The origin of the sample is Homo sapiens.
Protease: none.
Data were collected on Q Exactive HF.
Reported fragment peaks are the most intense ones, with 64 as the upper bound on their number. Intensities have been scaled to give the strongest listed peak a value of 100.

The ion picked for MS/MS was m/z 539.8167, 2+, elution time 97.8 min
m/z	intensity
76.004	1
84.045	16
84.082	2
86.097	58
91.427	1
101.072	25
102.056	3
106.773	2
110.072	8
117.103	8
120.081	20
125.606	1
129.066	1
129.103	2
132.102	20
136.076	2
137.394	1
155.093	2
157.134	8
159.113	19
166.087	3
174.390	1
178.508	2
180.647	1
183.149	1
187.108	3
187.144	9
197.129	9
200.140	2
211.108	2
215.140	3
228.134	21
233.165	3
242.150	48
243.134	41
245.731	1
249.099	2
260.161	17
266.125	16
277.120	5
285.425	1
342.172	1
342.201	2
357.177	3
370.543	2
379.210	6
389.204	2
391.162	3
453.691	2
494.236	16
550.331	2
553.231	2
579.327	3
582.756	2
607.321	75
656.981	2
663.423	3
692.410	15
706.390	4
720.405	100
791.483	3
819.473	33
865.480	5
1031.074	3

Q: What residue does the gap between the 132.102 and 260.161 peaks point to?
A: Spacing 128.059 -> glutamine (Q), residue mass 128.059.

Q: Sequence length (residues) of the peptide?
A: The peptide has 9 residues.

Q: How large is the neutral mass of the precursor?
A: 1077.619 Da, which is the difference m/z − 1.00728 multiplied by 2.

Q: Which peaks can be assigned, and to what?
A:
132.102,y1
260.161,y2
266.125,b2
379.210,b3
494.236,b4
607.321,b5
720.405,b6
819.473,b7
242.150,y2-H2O
243.134,y2-NH3
342.201,y3-NH3
249.099,b2-NH3
579.327,a5
692.410,a6
791.483,a7
200.140,internal VQ-CO
228.134,internal VQ
357.177,internal QID
84.045,imm Q-NH3
86.097,imm L/I
101.072,imm Q
110.072,imm H

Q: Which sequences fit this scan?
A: HQIDLIVQL (99%)

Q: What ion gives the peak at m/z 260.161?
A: Peak at m/z 260.161, assigned y2: the last 2 residues (QL), charge 1+.

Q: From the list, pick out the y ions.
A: y1 and y2.